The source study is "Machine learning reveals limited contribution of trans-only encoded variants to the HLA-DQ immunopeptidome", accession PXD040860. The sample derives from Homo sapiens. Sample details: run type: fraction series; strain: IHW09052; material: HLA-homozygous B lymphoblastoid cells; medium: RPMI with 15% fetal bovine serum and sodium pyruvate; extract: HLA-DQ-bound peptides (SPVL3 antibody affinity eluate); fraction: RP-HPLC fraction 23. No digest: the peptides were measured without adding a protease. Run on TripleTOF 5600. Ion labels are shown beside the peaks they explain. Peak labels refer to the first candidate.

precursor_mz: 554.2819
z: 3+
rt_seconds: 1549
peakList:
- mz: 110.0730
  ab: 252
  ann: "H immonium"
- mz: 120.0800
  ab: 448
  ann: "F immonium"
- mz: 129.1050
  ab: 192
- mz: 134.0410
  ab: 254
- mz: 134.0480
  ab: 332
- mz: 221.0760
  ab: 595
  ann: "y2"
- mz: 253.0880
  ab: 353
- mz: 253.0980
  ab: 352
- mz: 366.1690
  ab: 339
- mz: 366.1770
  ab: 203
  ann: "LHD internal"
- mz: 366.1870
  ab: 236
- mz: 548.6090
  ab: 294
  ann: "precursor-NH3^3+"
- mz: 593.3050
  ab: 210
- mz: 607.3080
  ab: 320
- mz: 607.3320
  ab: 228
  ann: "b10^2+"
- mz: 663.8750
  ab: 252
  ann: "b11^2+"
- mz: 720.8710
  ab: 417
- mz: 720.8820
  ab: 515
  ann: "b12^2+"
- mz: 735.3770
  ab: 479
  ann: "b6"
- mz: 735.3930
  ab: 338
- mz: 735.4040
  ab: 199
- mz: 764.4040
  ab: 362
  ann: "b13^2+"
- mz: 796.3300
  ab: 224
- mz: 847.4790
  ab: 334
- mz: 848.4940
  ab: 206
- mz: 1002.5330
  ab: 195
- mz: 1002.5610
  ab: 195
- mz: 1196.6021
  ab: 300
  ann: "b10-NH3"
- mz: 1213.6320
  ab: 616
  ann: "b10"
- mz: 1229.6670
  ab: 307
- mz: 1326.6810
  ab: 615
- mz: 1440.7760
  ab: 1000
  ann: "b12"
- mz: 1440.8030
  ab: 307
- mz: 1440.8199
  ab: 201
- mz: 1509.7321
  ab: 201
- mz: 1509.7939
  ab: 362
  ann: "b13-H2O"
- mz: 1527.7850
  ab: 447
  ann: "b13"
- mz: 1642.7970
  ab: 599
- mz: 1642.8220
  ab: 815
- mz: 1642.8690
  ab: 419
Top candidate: NPKTFFILHDINSD (prob. 0.90)
Mods: none | Formula: C76H113N19O23 | From protein: Nucleobindin-1 (NUCB1, Q02818) | Taxon: Homo sapiens | Measured neutral mass: 1659.824 Da | Order not fixed by the main ion series: N1-F6, I7-D10